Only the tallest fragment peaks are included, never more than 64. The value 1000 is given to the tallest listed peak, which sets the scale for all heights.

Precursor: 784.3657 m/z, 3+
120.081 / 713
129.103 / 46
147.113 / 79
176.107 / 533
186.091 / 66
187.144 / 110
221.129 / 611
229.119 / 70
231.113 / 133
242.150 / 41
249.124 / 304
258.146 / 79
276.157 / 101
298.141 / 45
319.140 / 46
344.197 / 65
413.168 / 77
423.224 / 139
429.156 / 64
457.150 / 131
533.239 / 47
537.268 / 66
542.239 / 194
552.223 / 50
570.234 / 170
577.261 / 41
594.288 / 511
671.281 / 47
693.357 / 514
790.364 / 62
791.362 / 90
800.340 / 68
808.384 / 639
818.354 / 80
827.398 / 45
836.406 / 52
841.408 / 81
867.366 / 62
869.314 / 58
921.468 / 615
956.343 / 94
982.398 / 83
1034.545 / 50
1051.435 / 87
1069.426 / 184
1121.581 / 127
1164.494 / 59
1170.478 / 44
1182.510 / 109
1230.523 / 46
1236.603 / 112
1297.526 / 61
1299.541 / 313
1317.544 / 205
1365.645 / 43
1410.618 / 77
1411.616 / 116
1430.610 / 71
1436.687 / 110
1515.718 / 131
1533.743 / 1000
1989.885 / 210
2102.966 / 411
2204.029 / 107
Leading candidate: FTIDCTHPAEDSILDVGNFEK, confident, 99%
Calculated mass: 2350.0787 Da | Precursor mass error: -1.5 ppm | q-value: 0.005 | Taxon: Trichoplusia ni
Peaks accounted for: 120.08 imm(F); 129.10 y1-H2O; 147.11 y1; 221.13 a2; 229.12 internal ID; 231.11 b2-H2O; 249.12 b2; 258.15 y2-H2O; 276.16 y2; 298.14 internal PAE; 319.14 internal GNF; 344.20 b3-H2O; 413.17 internal PAED; 423.22 y3; 457.15 internal DCTH; 537.27 y4; 577.26 y5-NH3; 594.29 y5; 693.36 y6; 790.36 y7-H2O; 791.36 y7-NH3; 800.34 b7-H2O; 808.38 y7; 818.35 b7; 827.40 y15-NH3 2+; 921.47 y8; 1034.55 y9; 1121.58 y10; 1230.52 b11; 1236.60 y11; 1299.54 b12-H2O; 1317.54 b12; 1365.65 y12; 1430.61 b13; 1436.69 y13; 1515.72 y14-H2O; 1533.74 y14; 1989.89 y18; 2102.97 y19; 2204.03 y20

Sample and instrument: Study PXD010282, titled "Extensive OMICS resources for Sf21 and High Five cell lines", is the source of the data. Species in the dataset: Spodoptera frugiperda and Trichoplusia ni. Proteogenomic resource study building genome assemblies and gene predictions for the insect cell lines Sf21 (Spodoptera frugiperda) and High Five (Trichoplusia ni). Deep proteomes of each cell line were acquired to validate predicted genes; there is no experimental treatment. Sample details: strain: High Five; material: cells; extract: tryptic peptides, high pH reversed-phase prefractionated; method: MaxQuant Andromeda peak list, HCD FTMS. Protease for the digest: trypsin. The software merged each recognised isotope cluster into one peak at charge 1.